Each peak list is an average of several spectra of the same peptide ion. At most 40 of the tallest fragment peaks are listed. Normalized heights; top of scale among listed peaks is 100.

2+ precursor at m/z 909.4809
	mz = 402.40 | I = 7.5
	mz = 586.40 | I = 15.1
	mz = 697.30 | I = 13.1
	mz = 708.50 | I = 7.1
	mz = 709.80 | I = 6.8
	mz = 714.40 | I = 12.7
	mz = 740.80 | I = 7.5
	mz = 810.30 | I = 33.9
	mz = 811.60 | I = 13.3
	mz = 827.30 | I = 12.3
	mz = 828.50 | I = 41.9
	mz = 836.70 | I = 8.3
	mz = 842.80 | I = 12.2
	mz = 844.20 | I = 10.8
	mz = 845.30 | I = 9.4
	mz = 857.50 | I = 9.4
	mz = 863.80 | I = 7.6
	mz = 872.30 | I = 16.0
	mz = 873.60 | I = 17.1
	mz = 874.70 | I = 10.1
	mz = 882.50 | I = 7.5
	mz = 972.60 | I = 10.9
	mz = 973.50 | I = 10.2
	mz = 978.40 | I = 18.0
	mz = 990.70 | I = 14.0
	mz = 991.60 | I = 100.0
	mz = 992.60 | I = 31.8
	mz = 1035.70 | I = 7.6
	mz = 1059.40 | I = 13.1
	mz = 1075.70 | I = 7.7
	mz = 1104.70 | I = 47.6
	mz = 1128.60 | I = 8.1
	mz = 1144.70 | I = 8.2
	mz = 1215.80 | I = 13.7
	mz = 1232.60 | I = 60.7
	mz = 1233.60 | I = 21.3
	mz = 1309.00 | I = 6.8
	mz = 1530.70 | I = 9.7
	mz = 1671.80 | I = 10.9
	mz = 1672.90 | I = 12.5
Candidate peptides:
  GLDNWQIYNQLALAAK - 0.99
PTMs: none; Formula: C83H128N22O24; Intensity explained: 64%; Residues the ladder does not order: G1-N4, W5-Q6, N9-A12, L13-A15
Fragment matches:
402.40	y4
828.50	y8
991.60	y9
1104.70	y10
709.80	y12²⁺
827.30	b7
990.70	b8
1671.80	b15
811.60	y8-NH3
697.30	b6-NH3
810.30	b7-NH3
972.60	b8-H2O
586.40	y6 or b5
714.40	y7 or b6
1232.60	y11 or b10
992.60	y9 M+1
1672.90	b15 M+1

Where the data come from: In terms of species, the sample is from Schizosaccharomyces pombe. The experiment used CID for fragmentation. Fragment masses are of low resolution, good to about 0.5 m/z.